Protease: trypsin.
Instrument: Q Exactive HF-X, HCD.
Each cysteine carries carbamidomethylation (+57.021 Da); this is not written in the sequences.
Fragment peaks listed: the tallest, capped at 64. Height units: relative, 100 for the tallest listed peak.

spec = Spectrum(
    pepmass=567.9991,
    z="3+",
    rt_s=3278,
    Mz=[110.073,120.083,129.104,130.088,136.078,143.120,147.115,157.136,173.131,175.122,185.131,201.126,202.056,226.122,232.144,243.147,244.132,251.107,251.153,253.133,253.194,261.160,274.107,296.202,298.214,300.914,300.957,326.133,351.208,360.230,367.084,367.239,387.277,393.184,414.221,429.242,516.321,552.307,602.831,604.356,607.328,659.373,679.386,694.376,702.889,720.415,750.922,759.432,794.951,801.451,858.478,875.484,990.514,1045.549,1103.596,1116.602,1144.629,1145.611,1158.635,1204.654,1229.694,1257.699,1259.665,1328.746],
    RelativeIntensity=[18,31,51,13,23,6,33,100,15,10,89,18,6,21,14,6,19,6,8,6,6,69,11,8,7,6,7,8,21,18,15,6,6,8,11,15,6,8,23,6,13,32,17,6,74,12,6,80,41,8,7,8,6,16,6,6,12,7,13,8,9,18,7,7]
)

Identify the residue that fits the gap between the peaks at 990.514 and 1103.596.
A difference of 113.082 is observed; it matches leucine or isoleucine (L/I), residue mass 113.084.

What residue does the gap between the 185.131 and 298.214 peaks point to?
Gap: 113.083 | Match: leucine or isoleucine (L/I) | Residue mass: 113.084

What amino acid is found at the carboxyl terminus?
The residue is lysine (K).

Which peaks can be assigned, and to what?
y1 +K (147.115); y2 +N (261.160); y3 +V (360.230); y5 +ML (604.356); y7 +RD (875.484); y8 +D (990.514); y9 +I (1103.596); y9++ (552.307); y10 +T (1204.654); y10++ (602.831); y11++ +L (659.373); y12++ +S (702.889); y13++ +L (759.432); y14++ +A (794.951); b2 +LA (185.131); b3 +L (298.214); y1-H2O (129.104); y1-NH3 (130.088); y2-H2O (243.147); y2-NH3 (244.132); y7-H2O++ (429.242); y12-NH3++ (694.376); y13-NH3++ (750.922); b4-H2O (367.239); a2 (157.136); internal LS-CO (173.131); internal LS (201.126)

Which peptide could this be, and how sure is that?
LALSLTIDRDMLVNK
ID confidence: confident
Alternatives: none

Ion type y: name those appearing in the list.
y1, y2, y3, y5, y7, y8, y9, y10, y11, y12, y13 and y14.

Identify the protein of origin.
Peptide ABC transporter substrate-binding protein (CNY62_04355, A0A1D2LU74, Brochothrix thermosphacta), residues 324 to 338.

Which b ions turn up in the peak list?
b2 and b3.

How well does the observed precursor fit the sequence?
Error in ppm: +15.2 (calculated m/z 567.9904).